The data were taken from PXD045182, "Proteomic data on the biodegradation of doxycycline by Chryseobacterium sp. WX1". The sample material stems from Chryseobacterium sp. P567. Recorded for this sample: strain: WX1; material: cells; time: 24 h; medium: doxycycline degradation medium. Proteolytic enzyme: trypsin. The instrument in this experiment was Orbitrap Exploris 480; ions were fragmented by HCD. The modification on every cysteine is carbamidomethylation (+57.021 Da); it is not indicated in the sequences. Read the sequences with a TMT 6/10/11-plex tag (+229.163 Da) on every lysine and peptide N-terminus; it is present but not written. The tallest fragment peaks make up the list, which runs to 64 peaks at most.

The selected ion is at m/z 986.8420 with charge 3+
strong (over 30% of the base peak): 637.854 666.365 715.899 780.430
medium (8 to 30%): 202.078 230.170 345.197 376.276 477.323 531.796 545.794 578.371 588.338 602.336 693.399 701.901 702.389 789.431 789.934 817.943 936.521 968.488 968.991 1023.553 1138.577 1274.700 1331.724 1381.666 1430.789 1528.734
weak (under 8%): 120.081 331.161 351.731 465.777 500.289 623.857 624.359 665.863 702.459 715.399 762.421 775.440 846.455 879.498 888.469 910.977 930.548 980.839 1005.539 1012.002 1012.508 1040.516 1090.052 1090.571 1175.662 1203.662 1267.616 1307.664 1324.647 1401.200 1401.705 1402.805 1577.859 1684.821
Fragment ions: immonium F = 120.081; cleaved tag = 230.170; int SGVS = 331.161; b1 = 345.197; b2++ = 351.731; y1 = 376.276; b4++ = 465.777; y2 = 477.323; b5++ = 545.794; y3 = 578.371; b6++ = 602.336; b7++ = 637.854; b8++ = 666.365; y4 = 693.399; b2 = 702.459; b9++ = 715.899; y5-H2O = 762.421; y5 = 780.430; b10++ = 789.431; b10++ isotope = 789.934; b11++ = 817.943; b12++ = 846.455; y6 = 879.498; b13++ = 910.977; b4 = 930.548; y7 = 936.521; b14++ = 968.488; b14++ isotope = 968.991; p-H2O+++ = 980.839; y8-H2O = 1005.539; b15++ = 1012.002; b15++ isotope = 1012.508; y8 = 1023.553; b16++ = 1040.516; b17++ = 1090.052; b5 = 1090.571; y9 = 1138.577; a6 = 1175.662; b6 = 1203.662; y10 = 1267.616; b7 = 1274.700; y21++ = 1307.664; y11 = 1324.647; b8 = 1331.724; y12 = 1381.666; b9 = 1430.789; y13 = 1528.734; b10 = 1577.859; y15 = 1684.821
Candidates, best first:
1) DKPMCIAGVFGGEN[Deamidated]SGVSDTTK [0.99]
PTMs: deamidation on N14
Elemental formula: C118[13C]12H211N28[15N]3O42S2
Theoretical neutral mass: 2957.5083 Da
Mass error: -1.4 ppm
Bonds covered: 20 of 21
Residues the ladder does not order: P3-M4